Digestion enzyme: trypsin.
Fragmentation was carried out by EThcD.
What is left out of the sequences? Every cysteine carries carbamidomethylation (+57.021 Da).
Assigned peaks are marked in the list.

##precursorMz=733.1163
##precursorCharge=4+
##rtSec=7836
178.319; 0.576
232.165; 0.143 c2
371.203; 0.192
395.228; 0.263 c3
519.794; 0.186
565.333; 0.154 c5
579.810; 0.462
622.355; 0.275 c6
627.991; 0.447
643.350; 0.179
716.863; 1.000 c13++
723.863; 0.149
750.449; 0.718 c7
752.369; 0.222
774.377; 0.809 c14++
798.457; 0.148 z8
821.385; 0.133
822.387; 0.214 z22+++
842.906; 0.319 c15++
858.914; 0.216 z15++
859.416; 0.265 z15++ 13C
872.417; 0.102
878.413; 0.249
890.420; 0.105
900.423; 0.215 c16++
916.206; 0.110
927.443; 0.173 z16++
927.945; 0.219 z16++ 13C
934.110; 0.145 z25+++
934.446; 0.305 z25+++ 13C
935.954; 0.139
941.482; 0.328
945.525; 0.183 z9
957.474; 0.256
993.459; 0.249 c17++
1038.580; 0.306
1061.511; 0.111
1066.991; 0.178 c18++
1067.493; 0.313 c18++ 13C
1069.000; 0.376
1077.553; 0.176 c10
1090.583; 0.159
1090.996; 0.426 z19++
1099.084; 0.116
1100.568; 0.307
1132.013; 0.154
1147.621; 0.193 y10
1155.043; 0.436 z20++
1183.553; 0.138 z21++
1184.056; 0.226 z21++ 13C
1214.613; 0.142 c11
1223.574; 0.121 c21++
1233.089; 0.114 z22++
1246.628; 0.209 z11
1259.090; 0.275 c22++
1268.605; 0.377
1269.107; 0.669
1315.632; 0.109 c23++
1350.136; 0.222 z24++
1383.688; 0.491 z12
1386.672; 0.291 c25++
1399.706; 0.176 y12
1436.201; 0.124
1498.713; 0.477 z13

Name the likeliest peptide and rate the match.
LTYAVGKDPDHAFDHDWFEAIALAAR [near certain]

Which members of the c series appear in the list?
c2, c3, c5, c6, c7, c10, c11, c13, c14, c15, c16, c17, c18, c21, c22, c23 and c25.

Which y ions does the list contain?
y10 and y12.

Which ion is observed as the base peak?
Assignment for m/z 716.863: c13++, i.e. the first 13 residues (LTYAVGKDPDHAF), charge 2+.